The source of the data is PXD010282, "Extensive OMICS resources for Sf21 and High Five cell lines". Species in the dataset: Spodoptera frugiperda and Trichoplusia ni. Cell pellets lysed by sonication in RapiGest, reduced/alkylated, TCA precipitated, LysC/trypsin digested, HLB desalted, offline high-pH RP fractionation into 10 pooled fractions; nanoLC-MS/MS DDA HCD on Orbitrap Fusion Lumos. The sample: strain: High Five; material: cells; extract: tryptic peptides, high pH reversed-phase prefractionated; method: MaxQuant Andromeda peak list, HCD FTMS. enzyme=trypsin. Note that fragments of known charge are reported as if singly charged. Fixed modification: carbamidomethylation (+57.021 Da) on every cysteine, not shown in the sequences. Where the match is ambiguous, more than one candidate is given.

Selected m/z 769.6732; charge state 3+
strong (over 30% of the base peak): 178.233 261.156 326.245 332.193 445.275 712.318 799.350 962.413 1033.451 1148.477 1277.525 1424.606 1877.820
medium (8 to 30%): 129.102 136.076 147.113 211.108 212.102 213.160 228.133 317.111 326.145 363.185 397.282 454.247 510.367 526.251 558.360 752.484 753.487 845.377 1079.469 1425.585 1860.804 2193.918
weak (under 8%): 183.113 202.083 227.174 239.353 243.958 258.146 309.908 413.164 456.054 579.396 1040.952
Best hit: INSDPNNKFEDAYSGEYSEK
Conf.: confident, 99%
Chemical formula: C99H143N25O39
Theoretical neutral mass: 2305.9975 Da
Bond coverage: 13 of 19
Protein: Cap-specific mRNA (nucleoside-2'-O-)-methyltransferase 1 (LOC113498702, A0A7E5W1W8)
Stretches of unproven order: S3-D4, P5-K8, G15-E16, S18-E19
Assignments:
129.10 y1-H2O
136.08 Y immonium
147.11 y1
202.08 internal NS
211.11 b2-NH3
212.10 internal PN
228.13 b2
258.15 y2-H2O
317.11 internal NSD
326.15 internal PNN
363.19 y3
413.16 b4-NH3
526.25 y4
712.32 y6
799.35 y7
962.41 y8
1033.45 y9
1148.48 y10
1277.53 y11
1424.61 y12
1860.80 y16-NH3
1877.82 y16
2193.92 y19